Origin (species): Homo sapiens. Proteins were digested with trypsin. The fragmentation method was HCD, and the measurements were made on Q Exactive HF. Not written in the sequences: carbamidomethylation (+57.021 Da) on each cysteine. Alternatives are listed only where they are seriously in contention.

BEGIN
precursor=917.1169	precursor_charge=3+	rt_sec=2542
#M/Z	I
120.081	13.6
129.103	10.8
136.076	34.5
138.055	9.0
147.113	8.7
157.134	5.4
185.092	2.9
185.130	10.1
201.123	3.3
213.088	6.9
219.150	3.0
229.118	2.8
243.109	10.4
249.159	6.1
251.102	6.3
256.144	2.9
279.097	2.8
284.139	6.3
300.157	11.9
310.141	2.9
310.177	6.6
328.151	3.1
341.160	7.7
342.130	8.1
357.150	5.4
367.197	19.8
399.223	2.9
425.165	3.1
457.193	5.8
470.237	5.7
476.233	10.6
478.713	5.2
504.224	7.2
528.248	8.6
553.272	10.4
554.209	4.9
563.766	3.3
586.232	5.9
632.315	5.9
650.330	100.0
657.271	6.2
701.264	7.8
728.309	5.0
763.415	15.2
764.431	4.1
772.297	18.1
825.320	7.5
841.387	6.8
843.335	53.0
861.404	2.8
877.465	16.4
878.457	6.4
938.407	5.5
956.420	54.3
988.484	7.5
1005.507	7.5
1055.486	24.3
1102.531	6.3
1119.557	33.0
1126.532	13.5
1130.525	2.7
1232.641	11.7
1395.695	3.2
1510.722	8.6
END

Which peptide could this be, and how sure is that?
DPETEEAALVAIDYINQNLPWGYK
Estimated confidence: near certain, 99%
Competing matches: none found

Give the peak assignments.
650.33 y5, 956.42 b9, 843.34 b8, 136.08 imm(Y), 1119.56 y9, 1055.49 b10, 367.20 y3, 772.30 b7, 877.47 y7, 763.42 y6, 1126.53 b11, 300.16 internal AID, 1232.64 y10, 129.10 y1-H2O, 243.11 internal NQ, 553.27 y4, 185.13 internal AL, 147.11 y1, 1510.72 y12, 342.13 b3, 701.26 b6, 341.16 internal PWG, 825.32 b8-H2O, 1005.51 y8, 988.48 y8-NH3, 504.22 internal PWGY, 213.09 b2, 310.18 y2, 251.10 internal DY-CO, 284.14 internal PW, 1102.53 y9-NH3, 657.27 internal PETEEA, 586.23 internal PETEE, 457.19 internal PETE, 470.24 internal INQN, 938.41 b9-H2O, 157.13 internal AL-CO, 357.15 internal NQN, 554.21 b5-H2O, 201.12 internal ID-CO, 1395.70 y11, 328.15 internal PET, 425.17 b4-H2O, 185.09 a2, 256.14 internal PW-CO, 310.14 internal PET-H2O, 399.22 internal VAID, 279.10 internal DY, 229.12 internal ID

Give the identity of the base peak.
At m/z 650.330: y5, corresponding to the last 5 residues (PWGYK), charge 1+.